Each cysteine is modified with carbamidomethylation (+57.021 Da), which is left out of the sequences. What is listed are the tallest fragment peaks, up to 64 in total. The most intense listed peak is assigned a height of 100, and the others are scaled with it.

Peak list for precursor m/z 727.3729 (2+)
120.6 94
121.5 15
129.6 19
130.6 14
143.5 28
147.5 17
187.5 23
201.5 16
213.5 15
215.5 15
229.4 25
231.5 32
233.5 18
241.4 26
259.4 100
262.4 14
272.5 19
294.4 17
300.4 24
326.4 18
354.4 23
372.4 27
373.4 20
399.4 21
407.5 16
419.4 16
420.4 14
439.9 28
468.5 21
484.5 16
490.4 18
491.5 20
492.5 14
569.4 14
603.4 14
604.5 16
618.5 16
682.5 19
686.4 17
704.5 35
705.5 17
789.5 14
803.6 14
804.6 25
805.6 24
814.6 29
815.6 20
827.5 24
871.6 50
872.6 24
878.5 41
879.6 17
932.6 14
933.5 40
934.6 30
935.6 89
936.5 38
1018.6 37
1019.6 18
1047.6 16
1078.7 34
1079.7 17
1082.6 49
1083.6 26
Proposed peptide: EEIFGPVM[Oxidation]QIFK
Conf.: 99%
Bond coverage: 5 of 11
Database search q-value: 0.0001
From protein: aldehyde dehydrogenase (NAD(+)) (A0A913Y8K8)
Residues: 422-433
Organism: Exaiptasia diaphana
Precursor neutral mass: 1452.731 Da
Marked peaks: 682.5 = y5 | 878.5 = y7 | 439.9 = y7^2+ | 935.6 = y8 | 468.5 = y8^2+ | 1082.6 = y9 | 1047.6 = b9 | 879.6 = y7 M+1 | 936.5 = y8 M+1 | 1083.6 = y9 M+1

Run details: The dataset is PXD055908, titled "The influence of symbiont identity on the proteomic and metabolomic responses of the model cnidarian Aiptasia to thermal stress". The sample under study is from Exaiptasia diaphana. The study asks how the identity of the dinoflagellate symbiont (native Breviolum minutum versus non-native Symbiodinium microadriaticum or Durusdinium trenchii) shapes the host proteome and metabolome response of the anemone Aiptasia to heat stress. Inoculated anemones were kept at control temperature or ramped to 32 °C, with 5 replicate jars per symbiont and temperature, and the host fraction was analysed. Recorded for this sample: material: host tissue fraction (symbionts removed). The peptides come from proteins digested with trypsin. For these measurements the instrument was Orbitrap Fusion Lumos and fragmentation was done by HCD. Fragment tolerance: 0.5 m/z.